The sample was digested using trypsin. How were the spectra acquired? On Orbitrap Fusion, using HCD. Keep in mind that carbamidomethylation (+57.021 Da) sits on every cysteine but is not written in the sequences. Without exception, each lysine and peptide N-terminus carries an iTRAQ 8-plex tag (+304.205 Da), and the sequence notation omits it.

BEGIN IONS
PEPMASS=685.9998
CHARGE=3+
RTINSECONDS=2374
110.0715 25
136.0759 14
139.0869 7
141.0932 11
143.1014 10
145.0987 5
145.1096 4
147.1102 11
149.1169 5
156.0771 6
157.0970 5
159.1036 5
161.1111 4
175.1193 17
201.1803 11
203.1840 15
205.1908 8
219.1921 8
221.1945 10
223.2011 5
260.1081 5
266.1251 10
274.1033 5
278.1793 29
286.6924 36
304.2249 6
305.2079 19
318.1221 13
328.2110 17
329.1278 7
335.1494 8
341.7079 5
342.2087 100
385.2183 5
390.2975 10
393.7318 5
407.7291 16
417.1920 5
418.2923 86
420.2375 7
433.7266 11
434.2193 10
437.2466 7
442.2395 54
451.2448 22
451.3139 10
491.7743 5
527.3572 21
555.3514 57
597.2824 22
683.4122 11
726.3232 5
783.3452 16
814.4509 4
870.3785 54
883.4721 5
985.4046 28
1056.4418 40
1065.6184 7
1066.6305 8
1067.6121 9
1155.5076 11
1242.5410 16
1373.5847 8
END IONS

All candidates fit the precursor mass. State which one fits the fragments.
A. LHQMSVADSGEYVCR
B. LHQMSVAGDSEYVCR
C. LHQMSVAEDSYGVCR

A: LHQMSVADSGEYVCR.

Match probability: 0.99
Fragment ions:
* 175.12 = y1
* 335.15 = y2
* 434.22 = y3
* 597.28 = y4
* 726.32 = y5
* 783.35 = y6
* 870.38 = y7
* 985.40 = y8
* 1056.44 = y9
* 1155.51 = y10
* 1242.54 = y11
* 1373.58 = y12
* 418.29 = b1
* 555.35 = b2
* 278.18 = b2^2+
* 683.41 = b3
* 342.21 = b3^2+
* 814.45 = b4
* 407.73 = b4^2+
* 451.24 = b5^2+
* 318.12 = y2-NH3
* 417.19 = y3-NH3
* 883.47 = b5-H2O
* 442.24 = b5-H2O^2+
* 491.77 = b6-H2O^2+
* 390.30 = a1
* 527.36 = a2
* 260.11 = internal QM
* 266.13 = internal HQ
* 274.10 = internal ADS
* 110.07 = imm. H
* 136.08 = imm. Y